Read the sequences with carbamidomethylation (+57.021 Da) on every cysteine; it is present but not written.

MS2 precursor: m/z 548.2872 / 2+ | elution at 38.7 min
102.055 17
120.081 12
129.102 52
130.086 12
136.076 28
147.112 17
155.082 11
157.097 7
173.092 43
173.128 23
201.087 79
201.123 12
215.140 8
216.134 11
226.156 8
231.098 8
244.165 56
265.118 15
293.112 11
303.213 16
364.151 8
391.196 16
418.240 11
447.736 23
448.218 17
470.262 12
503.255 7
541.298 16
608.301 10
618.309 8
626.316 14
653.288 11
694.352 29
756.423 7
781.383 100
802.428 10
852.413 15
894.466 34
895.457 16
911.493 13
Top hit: [Gln->pyro-Glu]-QDLSKAPEPK
Certainty: firm, 99%
Could also be: nothing close
Mods: cyclisation to pyroglutamate on the N-terminus
Elemental formula: C48H78N12O17
Calculated monoisotopic mass: 1094.5608 Da
Share of listed intensity explained: 29%
Backbone bonds with an ion: 5 of 9
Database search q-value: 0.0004
Species: Homo sapiens
Observed mass: 1094.560 Da
Stretches of unproven order: Q1-L3, S4-K5, P7-E8
Fragment assignments:
m/z 147.112: y1
m/z 244.165: y2
m/z 470.262: y4
m/z 541.298: y5
m/z 756.423: y7
m/z 626.316: b6
m/z 852.413: b8
m/z 129.102: y1-H2O
m/z 130.086: y1-NH3
m/z 226.156: y2-H2O
m/z 608.301: b6-H2O
m/z 102.055: imm E

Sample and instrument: The sample comes from Homo sapiens. Sample conditions: material: brain; extract: sarkosyl-insoluble fraction; method: label-free LC-MS/MS, Q Exactive Plus. Peptides were produced with trypsin as the protease. The technique used to fragment the peptides was HCD.